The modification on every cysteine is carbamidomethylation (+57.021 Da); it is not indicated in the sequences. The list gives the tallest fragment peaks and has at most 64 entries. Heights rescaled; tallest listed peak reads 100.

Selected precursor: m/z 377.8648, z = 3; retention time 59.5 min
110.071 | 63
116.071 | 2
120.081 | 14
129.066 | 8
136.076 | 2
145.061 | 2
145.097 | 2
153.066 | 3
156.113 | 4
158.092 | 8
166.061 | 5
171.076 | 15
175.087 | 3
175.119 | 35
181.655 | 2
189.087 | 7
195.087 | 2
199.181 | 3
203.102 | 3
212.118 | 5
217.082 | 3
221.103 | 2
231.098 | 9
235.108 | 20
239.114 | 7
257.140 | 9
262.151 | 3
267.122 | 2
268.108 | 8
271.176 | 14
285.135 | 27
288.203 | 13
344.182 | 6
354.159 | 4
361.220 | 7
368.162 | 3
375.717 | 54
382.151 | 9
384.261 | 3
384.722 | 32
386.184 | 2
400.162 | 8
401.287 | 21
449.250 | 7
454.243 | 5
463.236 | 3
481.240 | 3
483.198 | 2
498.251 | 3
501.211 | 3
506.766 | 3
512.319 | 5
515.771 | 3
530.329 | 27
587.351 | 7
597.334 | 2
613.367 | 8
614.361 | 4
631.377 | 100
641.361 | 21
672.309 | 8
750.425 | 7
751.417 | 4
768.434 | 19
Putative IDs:
1. TDFHTEILR - very high, 99%
Molecular formula: C50H78N14O16 | Theoretical neutral mass: 1130.5720 Da | Share of listed intensity explained: 76% | Bond coverage: 8 of 8 | Source protein: Possible enoyl-CoA hydratase EchA21 (Enoyl hydrase) (Unsaturated acyl-CoA hydratase) (Crotonase) (echA21, P75019) | Position in protein: 90-98
Annotation: 175.119 y(1), 288.203 y(2), 401.287 y(3), 530.329 y(4), 631.377 y(5), 768.434 y(6), 384.722 y(6)(2+), 515.771 y(8)(2+), 344.182 y(8)(3+), 217.082 b(2), 501.211 b(4), 158.092 y(1)-NH3, 271.176 y(2)-NH3, 384.261 y(3)-NH3, 512.319 y(4)-H2O, 613.367 y(5)-H2O, 750.425 y(6)-H2O, 751.417 y(6)-NH3, 375.717 y(6)-H2O(2+), 449.250 y(7)-H2O(2+), 506.766 y(8)-H2O(2+), 483.198 b(4)-H2O, 189.087 a(2), 203.102 TE-CO internal, 221.103 HT-H2O internal, 231.098 TE internal, 239.114 HT internal, 257.140 FH-CO internal, 285.135 FH internal, 386.184 FHT internal, 400.162 DFH internal, 481.240 HTEI internal, 110.071 immonium H, 120.081 immonium F

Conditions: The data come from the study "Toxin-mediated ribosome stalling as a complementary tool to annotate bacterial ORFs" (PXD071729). Species sampled: Mycobacterium tuberculosis H37Rv. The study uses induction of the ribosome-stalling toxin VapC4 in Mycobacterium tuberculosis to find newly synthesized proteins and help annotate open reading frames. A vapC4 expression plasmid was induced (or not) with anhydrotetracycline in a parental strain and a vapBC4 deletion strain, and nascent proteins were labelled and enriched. Cultures induced with anhydrotetracycline 36 h, labelled with azidohomoalanine 12 h; newly synthesized proteins captured on alkyne click-chemistry resin, on-column trypsin digestion; label-free LC-MS/MS on Orbitrap Eclipse. The proteins were cleaved with trypsin. Source instrument: Orbitrap Eclipse.